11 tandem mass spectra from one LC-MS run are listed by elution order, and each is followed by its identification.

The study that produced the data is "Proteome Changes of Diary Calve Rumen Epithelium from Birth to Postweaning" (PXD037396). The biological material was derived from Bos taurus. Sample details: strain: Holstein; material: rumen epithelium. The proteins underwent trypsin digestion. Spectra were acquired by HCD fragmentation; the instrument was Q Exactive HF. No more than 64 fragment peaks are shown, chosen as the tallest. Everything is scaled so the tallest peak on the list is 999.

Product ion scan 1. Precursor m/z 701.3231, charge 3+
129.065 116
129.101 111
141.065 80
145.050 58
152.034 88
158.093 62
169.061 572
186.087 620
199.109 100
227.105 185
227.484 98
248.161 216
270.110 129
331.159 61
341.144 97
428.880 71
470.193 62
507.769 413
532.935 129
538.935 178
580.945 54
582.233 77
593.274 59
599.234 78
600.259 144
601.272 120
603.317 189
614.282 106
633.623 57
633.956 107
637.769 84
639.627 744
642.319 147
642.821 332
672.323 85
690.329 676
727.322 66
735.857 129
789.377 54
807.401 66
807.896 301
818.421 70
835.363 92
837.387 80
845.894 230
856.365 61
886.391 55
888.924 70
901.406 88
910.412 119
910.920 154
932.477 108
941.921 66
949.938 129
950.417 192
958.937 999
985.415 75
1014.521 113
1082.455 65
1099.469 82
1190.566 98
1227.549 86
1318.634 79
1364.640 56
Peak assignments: 248.16 (y2 +TK); 593.27 (y5 +SEE); 690.33 (y6 +P); 818.42 (y7 +K); 932.48 (y8 +N); 1190.57 (y10 +EE); 1318.63 (y11 +K); 845.89 (y14 2+ +NEE); 910.41 (y15 2+ +E); 958.94 (y16 2+ +P); 639.63 (y16 3+); 186.09 (b2 +GQ); 129.10 (y1-H2O); 672.32 (y6-H2O); 837.39 (y14-NH3 2+); 901.41 (y15-H2O 2+); 949.94 (y16-H2O 2+); 950.42 (y16-NH3 2+); 169.06 (b2-NH3); 158.09 (a2); 341.14 (internal PEN); 599.23 (internal PENEE); 727.32 (internal PENEEK); 910.92 (y15 2+ isotope)
Peptide call: GQPENEEKEENKPSEETK (0.99)

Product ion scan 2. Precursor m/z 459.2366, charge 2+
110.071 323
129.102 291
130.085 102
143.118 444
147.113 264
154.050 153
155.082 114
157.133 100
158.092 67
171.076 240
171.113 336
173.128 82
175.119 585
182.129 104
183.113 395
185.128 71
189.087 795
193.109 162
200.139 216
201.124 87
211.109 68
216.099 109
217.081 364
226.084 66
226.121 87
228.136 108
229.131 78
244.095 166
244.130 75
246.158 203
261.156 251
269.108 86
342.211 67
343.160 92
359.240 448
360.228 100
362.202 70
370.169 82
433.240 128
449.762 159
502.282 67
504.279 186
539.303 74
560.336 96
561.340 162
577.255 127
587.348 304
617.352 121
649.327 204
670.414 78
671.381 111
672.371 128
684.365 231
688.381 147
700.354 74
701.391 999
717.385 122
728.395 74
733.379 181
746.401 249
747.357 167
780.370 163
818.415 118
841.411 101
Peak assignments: 175.12 (y1 +R); 246.16 (y2 +A); 359.24 (y3 +L); 587.35 (y5 +EV); 701.39 (y6 +N); 217.08 (b2 +SE); 158.09 (y1-NH3); 229.13 (y2-NH3); 342.21 (y3-NH3); 684.37 (y6-NH3); 189.09 (a2); 343.16 (internal NEV)
Peptide call: SENEVLAR (0.99)

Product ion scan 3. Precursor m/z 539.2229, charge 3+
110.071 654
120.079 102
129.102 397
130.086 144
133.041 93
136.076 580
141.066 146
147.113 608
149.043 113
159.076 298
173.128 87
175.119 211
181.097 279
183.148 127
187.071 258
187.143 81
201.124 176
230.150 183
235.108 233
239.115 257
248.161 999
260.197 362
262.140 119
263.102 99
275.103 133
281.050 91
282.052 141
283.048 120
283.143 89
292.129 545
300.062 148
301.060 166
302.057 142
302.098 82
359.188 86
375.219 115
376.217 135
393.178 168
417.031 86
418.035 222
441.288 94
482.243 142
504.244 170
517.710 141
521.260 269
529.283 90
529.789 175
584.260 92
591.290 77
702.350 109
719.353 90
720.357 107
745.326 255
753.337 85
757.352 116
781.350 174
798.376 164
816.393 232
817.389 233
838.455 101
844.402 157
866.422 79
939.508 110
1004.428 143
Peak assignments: 147.11 (y1 +K); 745.33 (y6); 844.40 (y7 +V); 1004.43 (y8 +C[Carbamidomethyl]); 187.07 (b2 +GE); 302.10 (b3 +D); 129.10 (y1-H2O); 130.09 (y1-NH3); 201.12 (y2-NH3); 159.08 (a2); 110.07 (imm. H); 120.08 (imm. F); 133.04 (imm. C(cam)); 136.08 (imm. Y)
Peptide call: GEDFYC[Carbamidomethyl]VTC[Carbamidomethyl]HEAK (0.99)

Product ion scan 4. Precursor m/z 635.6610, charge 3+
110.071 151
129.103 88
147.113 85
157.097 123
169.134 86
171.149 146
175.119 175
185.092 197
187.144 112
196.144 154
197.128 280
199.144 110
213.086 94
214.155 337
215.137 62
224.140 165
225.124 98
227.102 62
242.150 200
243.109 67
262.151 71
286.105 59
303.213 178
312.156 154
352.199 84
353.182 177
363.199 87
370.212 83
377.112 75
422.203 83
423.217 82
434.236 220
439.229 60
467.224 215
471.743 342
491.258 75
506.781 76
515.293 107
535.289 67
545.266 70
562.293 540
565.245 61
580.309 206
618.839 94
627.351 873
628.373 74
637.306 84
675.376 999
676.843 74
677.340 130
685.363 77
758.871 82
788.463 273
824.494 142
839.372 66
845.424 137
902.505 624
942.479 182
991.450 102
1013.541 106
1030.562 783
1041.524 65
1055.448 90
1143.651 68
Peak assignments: 175.12 (y1 +R); 303.21 (y2 +K); 515.29 (y4 +PD); 628.37 (y5 +L); 824.49 (y7 +PV); 676.84 (y13 2+); 213.09 (b2 +DP); 312.16 (b3 +V); 562.29 (y11-NH3 2+); 535.29 (b5-H2O); 185.09 (a2)
Peptide call: DPVLQPDGDGSPVLPDKR (0.90)
Probable second peptide in the scan: QLQNIIQATSR (2+), giving 242.15 (b2); 262.15 (y2); 363.20 (y3); 434.24 (y4); 675.38 (y6); 788.46 (y7); 902.51 (y8); 1030.56 (y9); 1143.65 (y10)

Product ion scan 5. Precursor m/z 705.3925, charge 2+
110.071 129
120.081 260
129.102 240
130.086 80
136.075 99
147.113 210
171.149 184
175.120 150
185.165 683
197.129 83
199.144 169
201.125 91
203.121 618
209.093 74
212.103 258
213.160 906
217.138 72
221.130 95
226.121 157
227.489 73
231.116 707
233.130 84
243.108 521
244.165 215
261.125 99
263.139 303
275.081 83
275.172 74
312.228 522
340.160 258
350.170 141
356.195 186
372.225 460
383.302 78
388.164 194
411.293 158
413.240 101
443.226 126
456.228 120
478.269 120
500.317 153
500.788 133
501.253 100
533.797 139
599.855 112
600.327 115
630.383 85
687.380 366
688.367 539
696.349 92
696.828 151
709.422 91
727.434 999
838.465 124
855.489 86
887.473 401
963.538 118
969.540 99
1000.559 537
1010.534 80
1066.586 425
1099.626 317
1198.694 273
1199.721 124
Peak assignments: 147.11 (y1 +K); 630.38 (y6); 727.43 (y7 +P); 855.49 (y8 +Q); 969.54 (y9 +N); 1066.59 (y10 +P); 533.80 (y10 2+); 231.12 (b2 +MV); 129.10 (y1-H2O); 130.09 (y1-NH3); 709.42 (y7-H2O); 838.47 (y8-NH3); 203.12 (a2); 340.16 (internal PNQ)
Peptide call: MVIPNQPPLTATK (0.99)

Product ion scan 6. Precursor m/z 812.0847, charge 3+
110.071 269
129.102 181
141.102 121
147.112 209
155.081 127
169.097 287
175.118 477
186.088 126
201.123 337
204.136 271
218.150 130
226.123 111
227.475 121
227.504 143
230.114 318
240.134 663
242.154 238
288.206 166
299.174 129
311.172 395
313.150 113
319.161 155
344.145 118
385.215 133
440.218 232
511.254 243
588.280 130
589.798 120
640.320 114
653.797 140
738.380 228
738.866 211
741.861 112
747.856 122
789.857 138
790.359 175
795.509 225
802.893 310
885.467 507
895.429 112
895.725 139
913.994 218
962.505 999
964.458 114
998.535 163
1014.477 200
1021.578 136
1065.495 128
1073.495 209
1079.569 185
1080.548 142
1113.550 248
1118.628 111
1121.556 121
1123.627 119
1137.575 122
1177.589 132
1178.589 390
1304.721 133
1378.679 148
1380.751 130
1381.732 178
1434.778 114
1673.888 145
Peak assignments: 175.12 (y1 +R); 1118.63 (y10); 1304.72 (y12 +GE); 885.47 (y17 2+); 913.99 (y18 2+ +G); 962.51 (y19 2+ +P); 440.22 (b5); 511.25 (b6 +A); 385.22 (y3-NH3); 1121.56 (b24-H2O 2+); 240.13 (internal PAA); 311.17 (internal PAAA); 110.07 (imm. H)
Peptide call: AEPAAAPGPPAAEGEAHVPAQLLNR (0.90)

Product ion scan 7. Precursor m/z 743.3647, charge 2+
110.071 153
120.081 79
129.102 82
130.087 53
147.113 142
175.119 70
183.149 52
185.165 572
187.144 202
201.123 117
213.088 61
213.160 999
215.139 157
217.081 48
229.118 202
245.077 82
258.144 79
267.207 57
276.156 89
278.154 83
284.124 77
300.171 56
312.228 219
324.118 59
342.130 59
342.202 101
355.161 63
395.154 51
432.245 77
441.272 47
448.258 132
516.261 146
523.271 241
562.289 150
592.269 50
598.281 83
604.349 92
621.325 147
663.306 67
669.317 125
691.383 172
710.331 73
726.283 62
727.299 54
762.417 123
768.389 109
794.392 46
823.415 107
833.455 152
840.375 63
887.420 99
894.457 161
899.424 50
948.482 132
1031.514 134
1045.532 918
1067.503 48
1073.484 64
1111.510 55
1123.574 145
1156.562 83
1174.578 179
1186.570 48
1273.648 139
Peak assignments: 147.11 (y1 +K); 276.16 (y2 +E); 432.25 (y4 +GV); 710.33 (y6 +YD); 823.42 (y7 +L); 894.46 (y8 +A); 1031.51 (y9 +H); 516.26 (y9 2+); 621.33 (y11 2+ +PL); 245.08 (b2 +DE); 342.13 (b3 +P); 592.27 (b5 +LH); 663.31 (b6 +A); 1111.51 (b10); 129.10 (y1-H2O); 130.09 (y1-NH3); 258.14 (y2-H2O); 324.12 (b3-H2O); 217.08 (a2); 110.07 (imm. H)
Peptide call: DEPLHALYDGVEK (0.99)

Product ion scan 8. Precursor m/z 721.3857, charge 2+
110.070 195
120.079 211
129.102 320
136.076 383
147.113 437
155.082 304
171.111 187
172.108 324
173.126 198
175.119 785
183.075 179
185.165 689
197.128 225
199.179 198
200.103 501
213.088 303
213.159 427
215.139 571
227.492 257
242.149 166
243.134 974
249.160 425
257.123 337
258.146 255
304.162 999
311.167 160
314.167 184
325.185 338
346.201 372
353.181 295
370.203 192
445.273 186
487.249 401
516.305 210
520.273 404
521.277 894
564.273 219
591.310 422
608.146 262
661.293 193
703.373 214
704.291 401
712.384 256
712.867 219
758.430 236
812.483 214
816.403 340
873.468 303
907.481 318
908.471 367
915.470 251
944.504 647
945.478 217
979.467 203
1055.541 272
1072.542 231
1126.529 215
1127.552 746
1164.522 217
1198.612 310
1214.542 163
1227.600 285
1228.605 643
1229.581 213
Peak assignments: 147.11 (y1 +K); 445.27 (y4 +VAQ); 516.31 (y5 +A); 758.43 (y7 +LE); 873.47 (y8 +D); 944.50 (y9 +A); 200.10 (b2 +QA); 257.12 (b3 +G); 370.20 (b4 +L); 129.10 (y1-H2O); 258.15 (y2-NH3); 1055.54 (y10-NH3); 183.08 (b2-NH3); 353.18 (b4-NH3); 979.47 (b10-H2O); 172.11 (a2); 712.38 (parent-H2O 2+); 712.87 (parent-NH3 2+); 242.15 (internal AGL)
Peptide call: QAGLQADLEAVAQK (0.99)

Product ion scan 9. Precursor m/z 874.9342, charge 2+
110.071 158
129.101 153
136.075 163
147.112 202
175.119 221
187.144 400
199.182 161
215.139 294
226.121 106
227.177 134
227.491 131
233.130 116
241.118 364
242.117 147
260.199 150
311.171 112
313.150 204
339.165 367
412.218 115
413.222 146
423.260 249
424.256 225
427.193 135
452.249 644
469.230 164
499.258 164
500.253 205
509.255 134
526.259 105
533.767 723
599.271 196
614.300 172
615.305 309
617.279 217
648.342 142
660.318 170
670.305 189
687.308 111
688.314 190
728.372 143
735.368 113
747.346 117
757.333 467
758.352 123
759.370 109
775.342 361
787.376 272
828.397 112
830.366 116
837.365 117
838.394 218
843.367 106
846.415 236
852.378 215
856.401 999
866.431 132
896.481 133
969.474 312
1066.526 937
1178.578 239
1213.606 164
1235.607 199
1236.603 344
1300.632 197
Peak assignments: 175.12 (y1 +R); 735.37 (y7); 969.47 (y9 +PH); 1066.53 (y10 +P); 533.77 (y10 2+); 1213.61 (y11 +F); 1300.63 (y12 +S); 215.14 (b2 +TL); 187.14 (a2); 110.07 (imm. H)
Peptide call: TLSFSFPPHTVSGSER (0.90)

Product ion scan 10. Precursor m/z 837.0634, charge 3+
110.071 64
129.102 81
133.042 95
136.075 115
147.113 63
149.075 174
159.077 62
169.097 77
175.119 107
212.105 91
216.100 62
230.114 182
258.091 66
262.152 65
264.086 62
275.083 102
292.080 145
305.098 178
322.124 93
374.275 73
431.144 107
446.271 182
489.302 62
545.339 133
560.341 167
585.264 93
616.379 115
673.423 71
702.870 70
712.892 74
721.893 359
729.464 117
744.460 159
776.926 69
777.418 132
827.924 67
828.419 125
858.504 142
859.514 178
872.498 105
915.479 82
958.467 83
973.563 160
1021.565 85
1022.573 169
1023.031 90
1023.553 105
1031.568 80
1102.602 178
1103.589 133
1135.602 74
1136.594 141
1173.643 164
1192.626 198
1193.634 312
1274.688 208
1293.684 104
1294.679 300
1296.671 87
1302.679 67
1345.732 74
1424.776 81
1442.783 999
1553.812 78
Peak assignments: 147.11 (y1 +K); 374.28 (y3 +KV); 489.30 (y4 +D); 560.34 (y5 +A); 673.42 (y6 +I); 744.46 (y7 +A); 973.56 (y9 +TQ); 1102.60 (y10 +E); 1173.64 (y11 +A); 1274.69 (y12 +T); 1345.73 (y13 +A); 1442.78 (y14 +P); 721.89 (y14 2+); 915.48 (y18 2+); 1023.03 (y21 2+ +GGT); 305.10 (b2 +[Acetyl]-MM); 129.10 (y1-H2O); 1424.78 (y14-H2O); 712.89 (y14-H2O 2+); 1553.81 (y15-NH3); 776.93 (y15-H2O 2+); 777.42 (y15-NH3 2+); 827.92 (y16-NH3 2+); 159.08 (internal GT); 169.10 (internal PA); 212.11 (internal TQ-H2O); 230.11 (internal TQ); 275.08 (internal C[Carbamidomethyl]GG); 292.08 (internal MC[Carbamidomethyl]); 133.04 (imm. C(cam)); 828.42 (y16-NH3 2+ isotope)
Peptide call: [Acetyl]-MMC[Carbamidomethyl]GGTSATQPATAETQAIADKVK (0.99)
Probable second peptide in the scan: YSQTGNYELAVALSR (2+), giving 175.12 (y1); 262.15 (y2); 446.27 (y4); 545.34 (y5); 616.38 (y6); 729.46 (y7); 858.50 (y8); 1021.57 (y9); 1135.60 (y10); 1192.63 (y11); 1293.68 (y12)

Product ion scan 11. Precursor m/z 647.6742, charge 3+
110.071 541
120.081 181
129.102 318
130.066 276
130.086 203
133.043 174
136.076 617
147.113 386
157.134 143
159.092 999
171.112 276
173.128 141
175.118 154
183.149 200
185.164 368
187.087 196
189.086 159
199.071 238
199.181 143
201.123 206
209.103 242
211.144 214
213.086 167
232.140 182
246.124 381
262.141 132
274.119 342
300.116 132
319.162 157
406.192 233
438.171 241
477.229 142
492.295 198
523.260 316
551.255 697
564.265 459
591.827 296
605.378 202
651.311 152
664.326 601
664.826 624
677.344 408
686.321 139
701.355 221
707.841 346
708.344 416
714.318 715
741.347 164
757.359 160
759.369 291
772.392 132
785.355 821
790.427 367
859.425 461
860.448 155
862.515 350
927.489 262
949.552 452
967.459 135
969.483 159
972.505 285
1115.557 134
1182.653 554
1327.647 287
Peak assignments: 147.11 (y1 +K); 701.36 (y7); 772.39 (y8 +A); 859.43 (y9 +S); 972.51 (y10 +L); 1182.65 (y12 +PL); 591.83 (y12 2+); 759.37 (b7); 129.10 (y1-H2O); 130.09 (y1-NH3); 860.45 (b17-H2O 2+); 171.11 (a2); 110.07 (imm. H); 133.04 (imm. C(cam))
Peptide call: TPC[Carbamidomethyl]SSLLPLLSAHTATSGK (0.90)